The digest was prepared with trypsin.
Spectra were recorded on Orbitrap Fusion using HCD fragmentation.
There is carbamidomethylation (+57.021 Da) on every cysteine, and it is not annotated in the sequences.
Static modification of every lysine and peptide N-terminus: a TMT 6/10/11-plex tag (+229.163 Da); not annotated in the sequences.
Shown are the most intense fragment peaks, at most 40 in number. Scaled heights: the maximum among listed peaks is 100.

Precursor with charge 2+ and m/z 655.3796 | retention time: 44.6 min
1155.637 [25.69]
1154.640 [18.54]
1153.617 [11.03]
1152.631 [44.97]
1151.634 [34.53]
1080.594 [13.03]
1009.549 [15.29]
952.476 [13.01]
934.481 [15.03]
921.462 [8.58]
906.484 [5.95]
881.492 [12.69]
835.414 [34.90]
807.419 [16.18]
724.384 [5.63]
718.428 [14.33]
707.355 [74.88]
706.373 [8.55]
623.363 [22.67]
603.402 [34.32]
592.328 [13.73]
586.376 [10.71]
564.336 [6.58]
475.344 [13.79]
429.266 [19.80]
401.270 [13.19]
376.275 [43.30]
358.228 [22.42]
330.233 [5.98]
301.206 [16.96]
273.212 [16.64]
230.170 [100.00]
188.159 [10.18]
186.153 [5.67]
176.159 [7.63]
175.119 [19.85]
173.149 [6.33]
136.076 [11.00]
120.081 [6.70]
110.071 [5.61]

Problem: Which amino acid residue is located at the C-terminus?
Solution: Lysine [K].

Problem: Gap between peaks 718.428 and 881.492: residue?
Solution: The gap amounts to 163.064; the matching residue is tyrosine (Y) at residue mass 163.063.

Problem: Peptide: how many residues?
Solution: The peptide is 8 residues long.

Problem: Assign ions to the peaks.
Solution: y1 at 376.275, y2 at 475.344, y3 at 603.402, y4 at 718.428, y5 at 881.492, y7 at 1009.549, b1 at 301.206, b2 at 358.228, b3 at 429.266, b4 at 592.328, b5 at 707.355, b6 at 835.414, b7 at 934.481, y3-NH3 at 586.376, a1 at 273.212, a2 at 330.233, a3 at 401.270, a4 at 564.336, a6 at 807.419, a7 at 906.484, immonium Y at 136.076, intact tag at 230.170

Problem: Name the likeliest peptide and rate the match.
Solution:
1. AGAYDQVK: 0.99

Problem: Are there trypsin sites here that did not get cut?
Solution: Missed sites: 0.

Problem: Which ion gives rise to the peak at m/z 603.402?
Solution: Identity of m/z 603.402: y3 - the last 3 residues (QVK), charge 1+.

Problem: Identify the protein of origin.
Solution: Signal recognition particle 54 kDa protein (Srp54k, Q8T3P8), residues 142 to 149.

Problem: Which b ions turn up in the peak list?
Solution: b1, b2, b3, b4, b5, b6 and b7.